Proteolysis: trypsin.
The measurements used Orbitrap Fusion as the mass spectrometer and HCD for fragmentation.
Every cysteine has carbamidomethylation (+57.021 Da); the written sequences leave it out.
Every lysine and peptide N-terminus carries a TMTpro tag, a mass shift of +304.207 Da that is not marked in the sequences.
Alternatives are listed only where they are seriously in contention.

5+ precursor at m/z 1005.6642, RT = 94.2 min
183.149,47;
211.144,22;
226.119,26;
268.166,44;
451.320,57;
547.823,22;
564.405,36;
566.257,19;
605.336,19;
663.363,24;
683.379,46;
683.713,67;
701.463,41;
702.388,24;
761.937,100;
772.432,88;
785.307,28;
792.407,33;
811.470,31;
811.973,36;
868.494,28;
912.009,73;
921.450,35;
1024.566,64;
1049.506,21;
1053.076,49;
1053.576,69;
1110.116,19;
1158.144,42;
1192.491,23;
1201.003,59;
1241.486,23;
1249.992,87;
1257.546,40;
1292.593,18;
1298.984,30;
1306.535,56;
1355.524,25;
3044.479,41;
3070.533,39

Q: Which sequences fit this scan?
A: GATEEEQQDS(ph)GS(ph)EPRGDEDDIPLGPQSNVSLLDQHQHLK, very strong, 99%

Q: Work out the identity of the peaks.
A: 761.94 [y(10) 2+], 772.43 [y(18) 3+], 1249.99 [b(20)-H3PO4 2+], 912.01 [y(13) 2+], 1053.58 [y(16) 2+ iso1], 683.71 [y(15) 3+ iso1], 1024.57 [y(15) 2+], 451.32 [y(1)], 1306.54 [b(21)-H3PO4 2+], 1053.08 [y(16) 2+], 183.15 [int IP-CO], 683.38 [y(15) 3+], 268.17 [int PLG], 1158.14 [y(18) 2+], 701.46 [y(3)], 564.41 [y(2)], 811.97 [y(11) 2+ iso1], 921.45 [b(6)], 792.41 [b(5)], 811.47 [y(11) 2+], 1298.98 [b(20) 2+], 868.49 [y(12) 2+], 226.12 [int PQ], 1355.52 [b(21) 2+], 663.36 [b(4)], 702.39 [y(16) 3+], 547.82 [y(6) 2+], 211.14 [int IP], 1049.51 [b(7)], 605.34 [y(7) 2+], 1292.59 [b(9)]

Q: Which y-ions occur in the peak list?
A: y1, y2, y3, y6, y7, y10, y11, y12, y13, y15, y16 and y18.

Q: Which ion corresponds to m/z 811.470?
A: m/z 811.470 = y(11) 2+; the last 11 residues (VSLLDQHQHLK), charge 2+.